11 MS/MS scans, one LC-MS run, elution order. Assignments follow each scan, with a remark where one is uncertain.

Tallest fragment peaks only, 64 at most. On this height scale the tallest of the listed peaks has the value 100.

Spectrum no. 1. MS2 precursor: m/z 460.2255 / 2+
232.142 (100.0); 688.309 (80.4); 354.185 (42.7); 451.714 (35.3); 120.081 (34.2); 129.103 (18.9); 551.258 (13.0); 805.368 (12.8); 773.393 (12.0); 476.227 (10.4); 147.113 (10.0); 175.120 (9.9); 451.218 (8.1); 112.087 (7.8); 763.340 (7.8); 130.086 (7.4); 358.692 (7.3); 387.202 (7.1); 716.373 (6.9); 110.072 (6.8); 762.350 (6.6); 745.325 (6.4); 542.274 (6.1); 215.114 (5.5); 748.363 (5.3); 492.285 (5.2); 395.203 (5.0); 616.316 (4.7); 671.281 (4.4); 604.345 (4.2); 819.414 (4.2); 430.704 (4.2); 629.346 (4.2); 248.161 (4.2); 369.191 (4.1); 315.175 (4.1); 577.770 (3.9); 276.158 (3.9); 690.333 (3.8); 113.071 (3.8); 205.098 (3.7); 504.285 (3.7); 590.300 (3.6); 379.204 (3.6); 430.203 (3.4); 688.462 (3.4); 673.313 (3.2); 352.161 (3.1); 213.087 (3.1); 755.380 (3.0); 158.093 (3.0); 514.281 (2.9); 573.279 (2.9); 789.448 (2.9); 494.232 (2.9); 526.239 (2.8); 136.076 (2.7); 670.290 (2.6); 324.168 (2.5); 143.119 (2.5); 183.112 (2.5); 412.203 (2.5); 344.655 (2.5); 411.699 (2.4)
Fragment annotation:
mz,ion
175.120,y1
232.142,y2
494.232,y4
551.258,y5
354.185,y6++
411.699,y7++
213.087,b2
369.191,b3
573.279,b5
688.309,b6
344.655,b6++
745.325,b7
158.093,y1-NH3
215.114,y2-NH3
476.227,y4-H2O
690.333,y6-NH3
805.368,y7-NH3
352.161,b3-NH3
205.098,b4-NH3++
670.290,b6-H2O
671.281,b6-NH3
451.218,p-H2O++
451.714,p-NH3++
112.087,immonium R-NH3
120.081,immonium F
412.203,y7++ isotope
Plausible peptides:
  PDRGFDGR (99%)
Explained intensity: 68% | Order not fixed by the main ion series: none

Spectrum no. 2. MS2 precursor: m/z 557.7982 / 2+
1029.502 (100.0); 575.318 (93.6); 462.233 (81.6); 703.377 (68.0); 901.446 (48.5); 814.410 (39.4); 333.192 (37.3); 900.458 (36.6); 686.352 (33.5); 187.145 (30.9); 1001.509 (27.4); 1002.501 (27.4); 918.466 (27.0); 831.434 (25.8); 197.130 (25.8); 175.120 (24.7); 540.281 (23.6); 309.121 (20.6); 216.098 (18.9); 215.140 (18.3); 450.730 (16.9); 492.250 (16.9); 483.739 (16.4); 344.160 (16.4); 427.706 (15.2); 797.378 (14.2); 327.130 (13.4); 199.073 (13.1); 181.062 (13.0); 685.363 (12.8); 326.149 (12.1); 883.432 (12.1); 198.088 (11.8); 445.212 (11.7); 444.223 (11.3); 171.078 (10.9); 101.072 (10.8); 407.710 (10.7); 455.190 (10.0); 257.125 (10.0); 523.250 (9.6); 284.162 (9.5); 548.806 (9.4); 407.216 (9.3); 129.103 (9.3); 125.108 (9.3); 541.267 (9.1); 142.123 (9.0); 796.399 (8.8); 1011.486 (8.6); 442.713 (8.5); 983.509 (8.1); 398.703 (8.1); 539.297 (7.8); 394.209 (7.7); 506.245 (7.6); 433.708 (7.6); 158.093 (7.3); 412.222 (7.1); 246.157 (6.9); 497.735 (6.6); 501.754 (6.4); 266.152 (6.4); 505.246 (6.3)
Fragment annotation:
mz,ion
175.120,y1
246.157,y2
333.192,y3
462.233,y4
575.318,y5
703.377,y6
831.434,y7
900.458,y8
450.730,y8++
1001.509,y9
215.140,b2
284.162,b3
412.222,b4
540.281,b5
158.093,y1-NH3
444.223,y4-H2O
685.363,y6-H2O
686.352,y6-NH3
814.410,y7-NH3
407.216,y7-H2O++
407.710,y7-NH3++
883.432,y8-NH3
492.250,y9-H2O++
197.130,b2-H2O
266.152,b3-H2O
394.209,b4-H2O
523.250,b5-NH3
187.145,a2
171.078,internal-TS(-h2o)
198.088,internal-S(-h2o)Q
257.125,internal-QQ
326.149,internal-S(-h2o)QQ
101.072,immonium Q
Plausible peptides:
  LTS(-h2o)QQIESAR (90%)
Explained intensity: 61% | Order not fixed by the main ion series: none

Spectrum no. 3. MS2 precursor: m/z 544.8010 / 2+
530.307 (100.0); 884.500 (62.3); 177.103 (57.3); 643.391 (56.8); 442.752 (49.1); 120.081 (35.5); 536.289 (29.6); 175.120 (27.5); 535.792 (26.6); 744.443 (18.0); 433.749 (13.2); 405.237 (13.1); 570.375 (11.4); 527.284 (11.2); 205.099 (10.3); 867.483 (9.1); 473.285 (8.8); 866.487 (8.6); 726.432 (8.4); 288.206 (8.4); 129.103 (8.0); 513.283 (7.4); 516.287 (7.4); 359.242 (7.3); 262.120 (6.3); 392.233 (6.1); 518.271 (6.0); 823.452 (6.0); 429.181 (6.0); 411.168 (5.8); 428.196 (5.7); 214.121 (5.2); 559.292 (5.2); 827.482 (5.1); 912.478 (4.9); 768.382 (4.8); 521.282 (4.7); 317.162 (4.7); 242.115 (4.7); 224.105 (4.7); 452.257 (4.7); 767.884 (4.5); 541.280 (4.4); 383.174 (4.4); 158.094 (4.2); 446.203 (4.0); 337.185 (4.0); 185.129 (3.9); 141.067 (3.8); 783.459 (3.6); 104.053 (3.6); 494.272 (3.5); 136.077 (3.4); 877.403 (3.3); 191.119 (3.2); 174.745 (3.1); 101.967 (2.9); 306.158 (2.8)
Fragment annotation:
mz,ion
175.120,y1
288.206,y2
359.242,y3
473.285,y4
530.307,y5
643.391,y6
744.443,y7
827.482,y8
884.500,y9
442.752,y9++
516.287,y10++
205.099,b2
262.120,b3
446.203,b5
559.292,b6
158.094,y1-NH3
513.283,y5-NH3
726.432,y7-H2O
405.237,y8-H2O++
866.487,y9-H2O
867.483,y9-NH3
433.749,y9-H2O++
428.196,b5-H2O
541.280,b6-H2O
177.103,a2
535.792,p-H2O++
536.289,p-NH3++
141.067,internal-GT(-h2o)
185.129,internal-AL
224.105,internal-GT(-h2o)T-H2O
242.115,internal-GT(-h2o)T
120.081,immonium F
Plausible peptides:
  GFGT(-h2o)TLGNALR (85%)
Explained intensity: 82% | Order not fixed by the main ion series: none

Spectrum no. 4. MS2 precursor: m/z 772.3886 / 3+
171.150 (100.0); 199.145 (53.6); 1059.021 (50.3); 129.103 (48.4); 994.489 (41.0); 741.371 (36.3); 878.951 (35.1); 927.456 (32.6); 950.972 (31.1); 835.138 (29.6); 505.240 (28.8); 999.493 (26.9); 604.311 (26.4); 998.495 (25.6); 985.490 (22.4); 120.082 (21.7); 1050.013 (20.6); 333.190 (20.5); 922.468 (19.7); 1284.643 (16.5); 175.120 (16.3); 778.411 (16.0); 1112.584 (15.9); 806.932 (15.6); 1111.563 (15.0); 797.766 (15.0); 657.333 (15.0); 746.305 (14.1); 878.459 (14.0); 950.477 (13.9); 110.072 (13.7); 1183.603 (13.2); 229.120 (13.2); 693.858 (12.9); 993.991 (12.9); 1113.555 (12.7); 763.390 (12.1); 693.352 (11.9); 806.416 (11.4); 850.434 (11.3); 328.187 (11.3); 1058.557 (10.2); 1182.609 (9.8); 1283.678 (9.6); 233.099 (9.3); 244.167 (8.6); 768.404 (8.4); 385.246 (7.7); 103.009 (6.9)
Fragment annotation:
mz,ion
175.120,y1
333.190,y3
505.240,y5
604.311,y6
741.371,y7
927.456,y8
998.495,y9
1111.563,y10
1182.609,y11
1283.678,y12
806.416,y16++
878.459,y18++
950.477,y20++
993.991,y21++
199.145,b2
328.187,b3
985.490,y21-NH3++
1050.013,y22-NH3++
171.150,a2
229.120,internal-VE
110.072,immonium H
950.972,y20++ isotope
994.489,y21++ isotope
999.493,y9 isotope
1183.603,y11 isotope
Plausible peptides:
  VVESGSGSGGLTTALAWHVGDTGR selected as M+1 (99%)
Explained intensity: 59% | Order not fixed by the main ion series: G5-S6, G7-S8, G9-T12, G20-D21, T22-G23

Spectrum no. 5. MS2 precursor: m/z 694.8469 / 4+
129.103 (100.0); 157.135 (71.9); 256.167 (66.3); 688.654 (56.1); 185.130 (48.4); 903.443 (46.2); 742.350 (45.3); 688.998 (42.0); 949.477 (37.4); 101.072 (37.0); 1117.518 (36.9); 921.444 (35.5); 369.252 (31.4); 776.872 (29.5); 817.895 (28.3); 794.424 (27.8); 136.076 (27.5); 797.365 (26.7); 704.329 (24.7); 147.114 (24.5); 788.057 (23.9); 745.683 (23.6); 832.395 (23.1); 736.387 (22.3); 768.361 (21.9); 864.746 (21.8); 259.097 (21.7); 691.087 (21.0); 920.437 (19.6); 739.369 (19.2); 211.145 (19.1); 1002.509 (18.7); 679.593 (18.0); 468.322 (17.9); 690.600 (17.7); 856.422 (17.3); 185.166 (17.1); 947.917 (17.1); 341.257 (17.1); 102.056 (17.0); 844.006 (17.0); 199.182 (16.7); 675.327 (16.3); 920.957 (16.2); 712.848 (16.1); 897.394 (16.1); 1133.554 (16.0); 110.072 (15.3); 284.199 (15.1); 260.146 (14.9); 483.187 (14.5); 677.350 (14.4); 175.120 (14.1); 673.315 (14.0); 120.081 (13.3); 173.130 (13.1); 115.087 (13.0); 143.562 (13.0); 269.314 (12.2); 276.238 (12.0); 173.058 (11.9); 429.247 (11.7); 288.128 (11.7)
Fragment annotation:
mz,ion
147.114,y1
794.424,y7
797.365,y14++
897.394,y16++
947.917,y17++
1117.518,y20++
788.057,y21+++
864.746,y23+++
185.130,b2
284.199,b3
704.329,b13++
768.361,b14++
817.895,b15++
129.103,y1-H2O
157.135,a2
101.072,immonium Q
102.056,immonium E
110.072,immonium H
120.081,immonium F
Plausible peptides:
  ALVMKPLETEAADQVPNHGFAMQLK with a calcium ion in place of two protons (+37.947 Da) (unlocalised) (90%)

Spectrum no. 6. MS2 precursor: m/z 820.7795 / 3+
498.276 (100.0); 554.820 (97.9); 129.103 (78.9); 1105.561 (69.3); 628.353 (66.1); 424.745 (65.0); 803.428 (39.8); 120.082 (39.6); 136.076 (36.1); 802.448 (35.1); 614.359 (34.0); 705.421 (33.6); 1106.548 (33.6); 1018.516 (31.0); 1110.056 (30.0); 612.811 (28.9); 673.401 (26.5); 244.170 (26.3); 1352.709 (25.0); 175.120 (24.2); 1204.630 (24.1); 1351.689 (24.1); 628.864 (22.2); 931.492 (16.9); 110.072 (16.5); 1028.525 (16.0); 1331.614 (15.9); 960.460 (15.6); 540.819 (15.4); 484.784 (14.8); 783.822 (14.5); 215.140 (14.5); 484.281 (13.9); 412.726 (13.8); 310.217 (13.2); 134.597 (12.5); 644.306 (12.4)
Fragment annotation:
mz,ion
175.120,y1
673.401,y7
802.448,y8
931.492,y9
1018.516,y10
1105.561,y11
1204.630,y12
1351.689,y13
424.745,b8++
498.276,b9++
554.820,b10++
628.353,b11++
110.072,immonium H
120.082,immonium F
Plausible peptides:
  RLAALGHEFLFVSSEEGAGLLSR selected as M+1 (90%)
Explained intensity: 53% | Order not fixed by the main ion series: R1-E8, G17-S22

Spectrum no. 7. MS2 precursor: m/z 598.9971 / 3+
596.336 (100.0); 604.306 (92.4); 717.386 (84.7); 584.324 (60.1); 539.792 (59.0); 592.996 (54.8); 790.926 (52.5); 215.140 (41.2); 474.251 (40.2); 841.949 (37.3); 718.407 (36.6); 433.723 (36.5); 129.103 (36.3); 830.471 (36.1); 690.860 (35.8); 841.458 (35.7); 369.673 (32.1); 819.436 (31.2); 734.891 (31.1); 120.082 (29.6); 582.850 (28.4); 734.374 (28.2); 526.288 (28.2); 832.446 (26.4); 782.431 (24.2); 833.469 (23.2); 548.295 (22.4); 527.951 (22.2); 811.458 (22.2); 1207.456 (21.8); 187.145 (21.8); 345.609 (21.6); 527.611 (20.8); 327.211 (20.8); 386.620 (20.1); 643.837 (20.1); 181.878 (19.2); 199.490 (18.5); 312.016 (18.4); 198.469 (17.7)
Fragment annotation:
mz,ion
604.306,y6
717.386,y7
830.471,y8
690.860,y13++
734.374,y14++
790.926,y15++
527.611,y15+++
841.458,y16++
215.140,b2
433.723,b8++
539.792,b10++
596.336,b11++
832.446,y16-H2O++
474.251,b9-H2O++
187.145,a2
592.996,p-H2O+++
527.951,y15+++ isotope
Plausible peptides:
  LTLSGIDKVLLGETAAR + a calcium ion in place of two protons (+37.947 Da) (site open) (90%)

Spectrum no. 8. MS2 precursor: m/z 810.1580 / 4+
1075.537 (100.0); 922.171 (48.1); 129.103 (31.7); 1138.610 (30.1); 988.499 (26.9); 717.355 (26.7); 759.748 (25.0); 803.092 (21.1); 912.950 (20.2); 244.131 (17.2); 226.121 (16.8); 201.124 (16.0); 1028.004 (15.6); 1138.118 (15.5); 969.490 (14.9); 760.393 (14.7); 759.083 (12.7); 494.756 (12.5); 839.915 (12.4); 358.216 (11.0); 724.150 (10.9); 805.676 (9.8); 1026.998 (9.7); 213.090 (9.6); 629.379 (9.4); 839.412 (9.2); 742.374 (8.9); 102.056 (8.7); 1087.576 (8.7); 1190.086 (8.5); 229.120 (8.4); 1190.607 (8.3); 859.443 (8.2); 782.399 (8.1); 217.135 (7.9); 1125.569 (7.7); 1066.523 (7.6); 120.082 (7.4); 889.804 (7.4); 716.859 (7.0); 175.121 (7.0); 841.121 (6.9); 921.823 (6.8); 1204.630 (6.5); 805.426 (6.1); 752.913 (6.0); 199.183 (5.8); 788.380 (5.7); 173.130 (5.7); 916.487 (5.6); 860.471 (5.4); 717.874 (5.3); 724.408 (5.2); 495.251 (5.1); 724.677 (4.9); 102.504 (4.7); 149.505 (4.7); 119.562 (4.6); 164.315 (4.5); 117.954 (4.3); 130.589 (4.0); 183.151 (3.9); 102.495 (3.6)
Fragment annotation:
mz,ion
175.121,y1
716.859,y12++
782.399,y13++
839.412,y14++
912.950,y15++
969.490,y16++
1026.998,y17++
1075.537,y18++
717.355,y18+++
201.124,b2
760.393,b8
859.443,b9
988.499,b10
494.756,b10++
1087.576,b11
1066.523,y18-H2O++
742.374,b8-H2O
173.130,a2
213.090,internal-PD
229.120,internal-VE
102.056,immonium E
120.082,immonium F
839.915,y14++ isotope
Plausible peptides:
  VTGKADSTVEVPDLFNMTEEQMLALGRER selected as M+1 (90%)
Explained intensity: 46% | Order not fixed by the main ion series: V1-T2, G3-T8, T18-E28

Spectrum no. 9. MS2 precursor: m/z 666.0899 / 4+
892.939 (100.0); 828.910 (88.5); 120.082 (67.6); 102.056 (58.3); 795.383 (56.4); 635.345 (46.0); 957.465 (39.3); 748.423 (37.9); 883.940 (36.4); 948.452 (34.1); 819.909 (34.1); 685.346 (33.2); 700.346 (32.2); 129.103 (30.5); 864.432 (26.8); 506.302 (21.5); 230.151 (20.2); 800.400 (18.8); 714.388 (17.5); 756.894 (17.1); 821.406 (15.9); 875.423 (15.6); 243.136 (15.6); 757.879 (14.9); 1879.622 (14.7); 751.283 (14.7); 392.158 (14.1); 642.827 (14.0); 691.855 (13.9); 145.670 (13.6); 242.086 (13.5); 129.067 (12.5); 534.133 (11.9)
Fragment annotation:
mz,ion
642.827,y11++
700.346,y12++
800.400,y14++
828.910,y15++
864.432,y16++
892.939,y17++
957.465,y18++
230.151,b2
506.302,b4
635.345,b5
748.423,b6
819.909,y15-H2O++
883.940,y17-H2O++
948.452,y18-H2O++
129.067,internal-GA
243.136,internal-IE
102.056,immonium E
Plausible peptides:
  TKYIELEGAGSIDSIKETLLSQLD + a calcium ion in place of two protons (+37.947 Da) (site open) (40%)

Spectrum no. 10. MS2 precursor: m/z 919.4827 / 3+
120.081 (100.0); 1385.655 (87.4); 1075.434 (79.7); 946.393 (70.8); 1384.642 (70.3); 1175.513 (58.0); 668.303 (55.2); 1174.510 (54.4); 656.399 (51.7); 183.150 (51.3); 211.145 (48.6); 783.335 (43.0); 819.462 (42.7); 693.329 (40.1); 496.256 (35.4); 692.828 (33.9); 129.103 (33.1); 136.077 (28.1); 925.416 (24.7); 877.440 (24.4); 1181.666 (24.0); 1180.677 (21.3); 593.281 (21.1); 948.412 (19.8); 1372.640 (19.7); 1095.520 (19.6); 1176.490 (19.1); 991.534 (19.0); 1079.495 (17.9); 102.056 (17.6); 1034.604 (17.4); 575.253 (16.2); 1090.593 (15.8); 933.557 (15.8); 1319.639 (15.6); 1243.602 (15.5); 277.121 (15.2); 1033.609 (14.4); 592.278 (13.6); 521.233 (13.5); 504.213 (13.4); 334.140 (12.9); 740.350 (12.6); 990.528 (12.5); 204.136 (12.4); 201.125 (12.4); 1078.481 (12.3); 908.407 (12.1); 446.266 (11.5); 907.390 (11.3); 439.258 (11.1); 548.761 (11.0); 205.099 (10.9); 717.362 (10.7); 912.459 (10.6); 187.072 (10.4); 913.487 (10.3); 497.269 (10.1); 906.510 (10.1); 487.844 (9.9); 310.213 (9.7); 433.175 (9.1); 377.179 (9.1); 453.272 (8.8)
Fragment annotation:
mz,ion
204.136,y2
446.266,y4
656.399,y6
819.462,y7
1033.609,y9
1180.677,y10
877.440,b8
990.528,b9
1319.639,b12
912.459,b17++
129.103,y1-H2O
913.487,p-NH3+++
453.272,internal-PLLE
102.056,immonium E
120.081,immonium F
136.077,immonium Y
991.534,b9 isotope
1034.604,y9 isotope
Plausible peptides:
  AKTEGYNLLVDDQGAFTLYPLLEGK selected as M+1 (85%)
Explained intensity: 27% | Order not fixed by the main ion series: A1-L8, V10-D12, Q13-A15, P20-L21, L22-E23, G24-K25

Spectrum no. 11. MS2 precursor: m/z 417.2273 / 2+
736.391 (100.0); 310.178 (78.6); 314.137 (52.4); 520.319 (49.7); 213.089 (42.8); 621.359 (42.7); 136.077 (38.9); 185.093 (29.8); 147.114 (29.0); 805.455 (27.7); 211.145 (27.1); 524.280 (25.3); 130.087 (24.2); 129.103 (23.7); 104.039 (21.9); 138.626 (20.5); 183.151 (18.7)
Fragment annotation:
mz,ion
147.114,y1
310.178,y2
520.319,y4
621.359,y5
736.391,y6
213.089,b2
314.137,b3
524.280,b5
129.103,y1-H2O
130.087,y1-NH3
185.093,a2
183.151,internal-PI-CO
211.145,internal-PI
136.077,immonium Y
Plausible peptides:
  PDTPIYK (99%)
Explained intensity: 89% | Order not fixed by the main ion series: P4-I5

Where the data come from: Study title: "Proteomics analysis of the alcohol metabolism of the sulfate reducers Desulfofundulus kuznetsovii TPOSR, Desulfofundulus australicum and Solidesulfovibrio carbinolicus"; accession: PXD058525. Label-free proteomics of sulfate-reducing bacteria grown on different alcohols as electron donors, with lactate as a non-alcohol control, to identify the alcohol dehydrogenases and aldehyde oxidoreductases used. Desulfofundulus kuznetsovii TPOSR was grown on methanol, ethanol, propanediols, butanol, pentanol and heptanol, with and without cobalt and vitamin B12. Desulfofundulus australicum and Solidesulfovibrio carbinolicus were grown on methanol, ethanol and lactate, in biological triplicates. Sample conditions: material: cells; genotype: wild type; treatment: electron donor: ethanol; dose: 20 mM; medium: sulfate basal medium with cobalt and vitamin B12; time: mid-exponential phase. Enzyme used for proteolysis: trypsin. Acquisition details: instrument Orbitrap Exploris 480, fragmentation HCD.